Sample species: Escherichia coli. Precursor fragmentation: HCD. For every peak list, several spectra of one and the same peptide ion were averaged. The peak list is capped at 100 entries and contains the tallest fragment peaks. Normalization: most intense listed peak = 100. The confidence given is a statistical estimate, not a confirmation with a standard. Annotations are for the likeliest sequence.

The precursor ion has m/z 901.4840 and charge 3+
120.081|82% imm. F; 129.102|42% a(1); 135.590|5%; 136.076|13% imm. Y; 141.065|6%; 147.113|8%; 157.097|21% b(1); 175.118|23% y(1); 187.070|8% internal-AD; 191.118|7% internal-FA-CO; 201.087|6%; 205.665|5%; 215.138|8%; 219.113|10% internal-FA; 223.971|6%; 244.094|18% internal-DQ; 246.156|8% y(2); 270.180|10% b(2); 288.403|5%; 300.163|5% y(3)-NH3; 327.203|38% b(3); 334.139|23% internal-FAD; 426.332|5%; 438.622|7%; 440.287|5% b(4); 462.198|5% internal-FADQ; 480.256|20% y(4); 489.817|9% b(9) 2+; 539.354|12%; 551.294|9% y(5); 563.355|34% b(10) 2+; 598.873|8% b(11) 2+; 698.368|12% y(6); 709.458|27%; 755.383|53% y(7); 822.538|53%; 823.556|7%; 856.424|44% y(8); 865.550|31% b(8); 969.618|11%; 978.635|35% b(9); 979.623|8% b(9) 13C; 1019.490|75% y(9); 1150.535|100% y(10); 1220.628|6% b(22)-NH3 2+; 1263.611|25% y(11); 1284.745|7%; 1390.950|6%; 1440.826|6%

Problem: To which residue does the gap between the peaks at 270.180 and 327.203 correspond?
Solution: The gap comes to 57.023. The residue that fits is glycine (G), residue mass 57.021.

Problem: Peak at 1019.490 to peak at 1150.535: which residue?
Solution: The separation is 131.045, consistent with methionine (M) at residue mass 131.040.

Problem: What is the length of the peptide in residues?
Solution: 24 residues long.

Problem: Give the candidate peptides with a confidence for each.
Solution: {"[Carbamyl]-ILGLKPTVIFADQIMYTGFAYAAR": "99%"}

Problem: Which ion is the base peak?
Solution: The signal at m/z 1150.535 is annotated y(10): the last 10 residues (MYTGFAYAAR), charge 1+.

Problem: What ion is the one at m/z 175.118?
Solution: m/z 175.118 is identified as y(1), representing the last residue (R), charge 1+.

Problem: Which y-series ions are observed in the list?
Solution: y1, y2, y4, y5, y6, y7, y8, y9, y10 and y11.